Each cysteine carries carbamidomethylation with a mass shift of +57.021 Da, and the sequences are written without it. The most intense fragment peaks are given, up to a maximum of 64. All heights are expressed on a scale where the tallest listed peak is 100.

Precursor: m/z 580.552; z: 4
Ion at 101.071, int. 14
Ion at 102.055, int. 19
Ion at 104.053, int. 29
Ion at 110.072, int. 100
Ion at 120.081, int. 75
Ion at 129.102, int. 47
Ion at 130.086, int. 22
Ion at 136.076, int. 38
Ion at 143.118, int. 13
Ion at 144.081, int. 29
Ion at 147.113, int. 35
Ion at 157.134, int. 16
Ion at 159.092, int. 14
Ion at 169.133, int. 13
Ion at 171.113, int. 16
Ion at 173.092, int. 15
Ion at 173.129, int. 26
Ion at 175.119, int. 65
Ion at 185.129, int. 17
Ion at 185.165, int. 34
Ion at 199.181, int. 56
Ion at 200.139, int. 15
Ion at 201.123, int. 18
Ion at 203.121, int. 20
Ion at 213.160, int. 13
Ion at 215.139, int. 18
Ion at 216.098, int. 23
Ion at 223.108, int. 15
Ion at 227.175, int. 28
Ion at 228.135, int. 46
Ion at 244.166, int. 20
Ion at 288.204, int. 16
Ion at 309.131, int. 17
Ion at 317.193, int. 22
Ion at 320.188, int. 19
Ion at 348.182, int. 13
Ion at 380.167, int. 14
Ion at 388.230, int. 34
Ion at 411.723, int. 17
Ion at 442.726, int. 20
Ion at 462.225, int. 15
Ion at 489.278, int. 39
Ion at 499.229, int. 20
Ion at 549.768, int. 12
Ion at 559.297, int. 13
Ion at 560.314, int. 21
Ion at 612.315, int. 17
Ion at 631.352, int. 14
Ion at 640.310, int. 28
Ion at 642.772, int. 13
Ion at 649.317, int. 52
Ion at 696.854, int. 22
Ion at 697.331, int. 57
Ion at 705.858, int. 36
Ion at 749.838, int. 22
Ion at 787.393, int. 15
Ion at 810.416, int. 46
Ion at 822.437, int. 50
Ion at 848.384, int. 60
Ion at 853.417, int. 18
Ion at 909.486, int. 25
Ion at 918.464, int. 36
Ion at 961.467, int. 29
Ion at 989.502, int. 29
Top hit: TPHFDVIVIGGGHAGTEAATAAAR, 0.99
PTMs: none; Calculated mass: 2318.1767 Da; Cleavages seen: 12 of 23; Source protein: 5-taurinomethyluridine-[tRNA] synthase subunit MTO1, mitochondrial (MTO1, Q9Y2Z2); Protein positions: 34-57; Protein's organism: Homo sapiens; Neutral mass: 2318.179 Da; Order not fixed by the main ion series: T1-V6, G10-H13, G15-E17
Peak annotations:
Ion at 101.071, int. 14 (none)
Ion at 102.055, int. 19 (imm(E))
Ion at 104.053, int. 29 (none)
Ion at 110.072, int. 100 (imm(H))
Ion at 120.081, int. 75 (imm(F))
Ion at 129.102, int. 47 (none)
Ion at 130.086, int. 22 (none)
Ion at 136.076, int. 38 (none)
Ion at 143.118, int. 13 (none)
Ion at 144.081, int. 29 (none)
Ion at 147.113, int. 35 (none)
Ion at 157.134, int. 16 (none)
Ion at 159.092, int. 14 (none)
Ion at 169.133, int. 13 (none)
Ion at 171.113, int. 16 (a2)
Ion at 173.092, int. 15 (internal AT)
Ion at 173.129, int. 26 (none)
Ion at 175.119, int. 65 (y1)
Ion at 185.129, int. 17 (none)
Ion at 185.165, int. 34 (internal VI-CO)
Ion at 199.181, int. 56 (none)
Ion at 200.139, int. 15 (none)
Ion at 201.123, int. 18 (none)
Ion at 203.121, int. 20 (none)
Ion at 213.160, int. 13 (internal VI)
Ion at 215.139, int. 18 (none)
Ion at 216.098, int. 23 (none)
Ion at 223.108, int. 15 (none)
Ion at 227.175, int. 28 (none)
Ion at 228.135, int. 46 (internal IGG)
Ion at 244.166, int. 20 (none)
Ion at 288.204, int. 16 (none)
Ion at 309.131, int. 17 (internal GGGH)
Ion at 317.193, int. 22 (y3)
Ion at 320.188, int. 19 (none)
Ion at 348.182, int. 13 (none)
Ion at 380.167, int. 14 (none)
Ion at 388.230, int. 34 (y4)
Ion at 411.723, int. 17 (none)
Ion at 442.726, int. 20 (none)
Ion at 462.225, int. 15 (none)
Ion at 489.278, int. 39 (y5)
Ion at 499.229, int. 20 (internal HFDV)
Ion at 549.768, int. 12 (none)
Ion at 559.297, int. 13 (none)
Ion at 560.314, int. 21 (y6)
Ion at 612.315, int. 17 (none)
Ion at 631.352, int. 14 (y7)
Ion at 640.310, int. 28 (y15-H2O²⁺)
Ion at 642.772, int. 13 (none)
Ion at 649.317, int. 52 (y15²⁺)
Ion at 696.854, int. 22 (y16-H2O²⁺)
Ion at 697.331, int. 57 (b6)
Ion at 705.858, int. 36 (y16²⁺)
Ion at 749.838, int. 22 (none)
Ion at 787.393, int. 15 (none)
Ion at 810.416, int. 46 (b7)
Ion at 822.437, int. 50 (none)
Ion at 848.384, int. 60 (none)
Ion at 853.417, int. 18 (none)
Ion at 909.486, int. 25 (b8)
Ion at 918.464, int. 36 (y10)
Ion at 961.467, int. 29 (none)
Ion at 989.502, int. 29 (y11)

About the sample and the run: The biological material was derived from Homo sapiens. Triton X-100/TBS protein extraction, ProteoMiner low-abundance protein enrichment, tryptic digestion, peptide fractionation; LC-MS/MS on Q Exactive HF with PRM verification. The sample: material: kidney tissue; method: LC-MS/MS, Q Exactive HF. Digestion enzyme: trypsin. Fragmentation = HCD.